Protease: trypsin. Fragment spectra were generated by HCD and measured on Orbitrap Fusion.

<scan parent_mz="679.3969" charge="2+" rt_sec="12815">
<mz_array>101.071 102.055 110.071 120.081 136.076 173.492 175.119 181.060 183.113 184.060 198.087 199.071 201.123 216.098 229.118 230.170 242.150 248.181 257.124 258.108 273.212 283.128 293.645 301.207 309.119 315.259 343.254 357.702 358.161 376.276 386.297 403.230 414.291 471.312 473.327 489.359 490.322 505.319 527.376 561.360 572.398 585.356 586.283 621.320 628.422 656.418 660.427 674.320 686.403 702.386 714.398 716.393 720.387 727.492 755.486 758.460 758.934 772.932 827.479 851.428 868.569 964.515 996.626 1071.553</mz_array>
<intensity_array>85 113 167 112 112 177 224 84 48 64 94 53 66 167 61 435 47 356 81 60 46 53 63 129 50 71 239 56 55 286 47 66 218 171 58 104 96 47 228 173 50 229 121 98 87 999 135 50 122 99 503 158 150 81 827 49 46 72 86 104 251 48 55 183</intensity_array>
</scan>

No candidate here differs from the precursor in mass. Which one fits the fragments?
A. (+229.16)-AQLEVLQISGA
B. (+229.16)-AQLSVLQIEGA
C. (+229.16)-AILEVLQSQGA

Answer: C
Count of matched b and y ions: 1 for A, 1 for B and 7 for C.

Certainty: 99%
Labelled peaks: {"immonium Q": 101.07, "immonium E": 102.06, "whole tag": 230.17, "y_3-H2O": 257.12, "y_3-NH3": 258.11, "a_1": 273.21, "b_1": 301.21, "a_2": 386.30, "b_2": 414.29, "b_3": 527.38, "y_6-NH3": 586.28, "a_4": 628.42, "b_4": 656.42, "a_5": 727.49, "b_5": 755.49, "b_6": 868.57, "b_7": 996.63}